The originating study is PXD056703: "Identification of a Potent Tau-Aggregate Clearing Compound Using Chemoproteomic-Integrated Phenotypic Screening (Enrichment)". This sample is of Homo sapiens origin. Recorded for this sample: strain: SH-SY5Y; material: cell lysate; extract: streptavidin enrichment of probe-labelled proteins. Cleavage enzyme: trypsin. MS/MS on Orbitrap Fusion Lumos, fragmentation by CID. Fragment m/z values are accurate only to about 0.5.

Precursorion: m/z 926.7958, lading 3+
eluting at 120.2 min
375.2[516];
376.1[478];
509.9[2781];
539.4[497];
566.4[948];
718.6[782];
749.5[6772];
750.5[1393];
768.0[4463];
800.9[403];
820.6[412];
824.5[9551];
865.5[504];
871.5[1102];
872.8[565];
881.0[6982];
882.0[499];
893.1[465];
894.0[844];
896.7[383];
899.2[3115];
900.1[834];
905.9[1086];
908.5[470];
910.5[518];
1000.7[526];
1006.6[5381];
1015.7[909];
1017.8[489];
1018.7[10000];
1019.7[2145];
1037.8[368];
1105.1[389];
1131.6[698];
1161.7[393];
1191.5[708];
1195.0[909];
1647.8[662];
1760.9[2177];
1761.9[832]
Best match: M[Oxidation]ENQSENNDIDEVIIPTAPLYK[TMT6plex]
Estimated confidence: 90%
PTMs: oxidation on M1 and a TMT 6/10/11-plex tag on K22
Formula: C117[13C]4H193N28[15N]O43S
Calculated monoisotopic mass: 2777.3632 Da
Mass error: +0.8 ppm
Share of listed intensity explained: 83%
Backbone bonds with an ion: 10 of 21
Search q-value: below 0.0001
From protein: Tumor susceptibility gene 101 protein (TSG101, Q99816)
Taxon: Homo sapiens
Neutral mass: 2777.366 Da
Order taken from the database: M1-N3, Q4-N8, D9-I10, D11-E12, P16-T17, P19-L20, Y21-K22
Fragment ions: y2 at 539.4; y4 at 749.5; y4^2 at 375.2; y5 at 820.6; y7 at 1018.7; y7^2 at 509.9; y8 at 1131.6; y8^2 at 566.4; y14^2 at 908.5; y19^2 at 1195.0; b10 at 1191.5; b12^2 at 718.6; b13^2 at 768.0; b14 at 1647.8; b14^2 at 824.5; b15 at 1760.9; b15^2 at 881.0; b18^2 at 1015.7; y7-H2O at 1000.7; b18-H2O^2 at 1006.6; y4 13C at 750.5; y7 13C at 1019.7; b15 13C at 1761.9